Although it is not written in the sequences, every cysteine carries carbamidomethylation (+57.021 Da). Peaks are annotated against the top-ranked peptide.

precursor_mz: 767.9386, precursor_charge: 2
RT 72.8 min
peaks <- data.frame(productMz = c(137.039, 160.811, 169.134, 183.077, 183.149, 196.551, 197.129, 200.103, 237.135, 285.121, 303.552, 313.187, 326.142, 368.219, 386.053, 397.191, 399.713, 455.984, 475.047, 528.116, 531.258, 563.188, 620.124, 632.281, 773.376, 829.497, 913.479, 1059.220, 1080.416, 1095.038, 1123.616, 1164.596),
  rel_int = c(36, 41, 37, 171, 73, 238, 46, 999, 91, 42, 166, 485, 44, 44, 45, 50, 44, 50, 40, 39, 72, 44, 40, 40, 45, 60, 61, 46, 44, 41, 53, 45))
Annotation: y4 = 531.258, y8 = 913.479, y10 +PL = 1123.616, b2 +AQ = 200.103, b3 +L = 313.187, y7-H2O(2+) = 399.713, b2-NH3 = 183.077, int. VP-CO = 169.134, int. VP = 197.129, int. VH = 237.135
Candidate: AQLVPLPVSVHVEF - 85%
PTMs: none
Calculated mass: 1533.8555 Da
Error: +4.6 ppm
Intensity explained: 61%
Bonds covered: 5 of 13
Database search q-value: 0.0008
From protein: Alpha-2-HS-glycoprotein (AHSG, A0A5F5Q0V8)
Residues: 187-200
Species: Equus caballus
Observed mass: 1533.863 Da
Residues whose order the peaks leave open: A1-Q2, P5-L6, P7-V10, H11-F14

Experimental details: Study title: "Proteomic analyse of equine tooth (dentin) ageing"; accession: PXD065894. Source species: Equus caballus. Conditions of this sample: material: dentin. Peptides were generated by digestion with trypsin. The experiment used Q Exactive HF as its mass spectrometer.